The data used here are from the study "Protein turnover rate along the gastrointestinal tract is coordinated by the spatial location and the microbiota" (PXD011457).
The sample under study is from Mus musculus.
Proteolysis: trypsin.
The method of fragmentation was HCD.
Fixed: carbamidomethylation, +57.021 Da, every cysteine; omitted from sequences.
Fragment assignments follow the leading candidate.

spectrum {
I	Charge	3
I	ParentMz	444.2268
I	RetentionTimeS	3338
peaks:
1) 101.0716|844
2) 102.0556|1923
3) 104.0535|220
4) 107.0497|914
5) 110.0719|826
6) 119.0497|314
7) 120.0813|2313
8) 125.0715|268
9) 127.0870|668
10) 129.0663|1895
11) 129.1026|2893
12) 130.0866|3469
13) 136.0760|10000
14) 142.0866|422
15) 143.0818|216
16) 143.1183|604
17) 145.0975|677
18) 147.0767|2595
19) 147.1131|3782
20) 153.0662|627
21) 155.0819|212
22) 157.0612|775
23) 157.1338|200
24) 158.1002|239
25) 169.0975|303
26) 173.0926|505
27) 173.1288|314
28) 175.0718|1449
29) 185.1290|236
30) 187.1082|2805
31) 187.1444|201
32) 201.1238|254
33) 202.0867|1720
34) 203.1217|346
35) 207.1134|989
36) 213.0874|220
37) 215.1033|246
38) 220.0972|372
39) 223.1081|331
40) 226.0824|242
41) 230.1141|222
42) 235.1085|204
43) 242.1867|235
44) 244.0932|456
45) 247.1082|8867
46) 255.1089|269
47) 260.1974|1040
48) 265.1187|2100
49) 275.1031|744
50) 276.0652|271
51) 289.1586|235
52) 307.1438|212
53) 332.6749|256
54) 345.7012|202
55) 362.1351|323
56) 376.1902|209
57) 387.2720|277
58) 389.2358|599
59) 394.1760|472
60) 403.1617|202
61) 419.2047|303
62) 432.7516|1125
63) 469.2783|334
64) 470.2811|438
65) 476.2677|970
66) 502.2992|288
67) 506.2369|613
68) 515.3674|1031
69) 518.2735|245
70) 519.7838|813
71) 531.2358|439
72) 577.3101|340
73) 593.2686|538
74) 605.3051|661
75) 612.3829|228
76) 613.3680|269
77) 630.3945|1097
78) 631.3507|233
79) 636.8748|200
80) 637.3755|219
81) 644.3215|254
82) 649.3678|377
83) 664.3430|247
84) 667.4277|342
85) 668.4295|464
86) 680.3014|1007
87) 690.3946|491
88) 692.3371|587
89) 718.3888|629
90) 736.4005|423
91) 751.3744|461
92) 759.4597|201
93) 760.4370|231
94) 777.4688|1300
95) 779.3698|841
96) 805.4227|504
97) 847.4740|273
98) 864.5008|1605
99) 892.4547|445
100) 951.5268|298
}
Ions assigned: 147.1131 y1 +K; 260.1974 y2 +I; 515.3674 y4 +RV; 630.3945 y5 +D; 777.4688 y6 +F; 389.2358 y6^2; 864.5008 y7 +S; 432.7516 y7^2; 951.5268 y8 +S; 476.2677 y8^2; 519.7838 y9^2 +S; 129.1026 y1-H2O; 130.0866 y1-NH3; 242.1867 y2-H2O; 612.3829 y5-H2O; 613.3680 y5-NH3; 759.4597 y6-H2O; 760.4370 y6-NH3; 847.4740 y7-NH3; 275.1031 b2-H2O; 362.1351 b3-H2O; 102.0556 a1; 265.1187 a2; 147.0767 int SS-CO; 157.0612 int SS-H2O; 175.0718 int SS; 207.1134 int SF-CO; 235.1085 int SF; 419.2047 int FDR; 506.2369 int SFDR; 518.2735 int FDRV; 120.0813 F immonium; 136.0760 Y immonium
First choice: EYSSSFDRVIK
Certainty: 0.99
Mods: none | Molecular formula: C59H91N15O20 | Monoisotopic mass: 1329.6565 Da | Mass error: +1.6 ppm | Backbone bonds with an ion: 8 of 10 | Source protein: Mitochondrial carrier homolog 2 (Mtch2, Q791V5)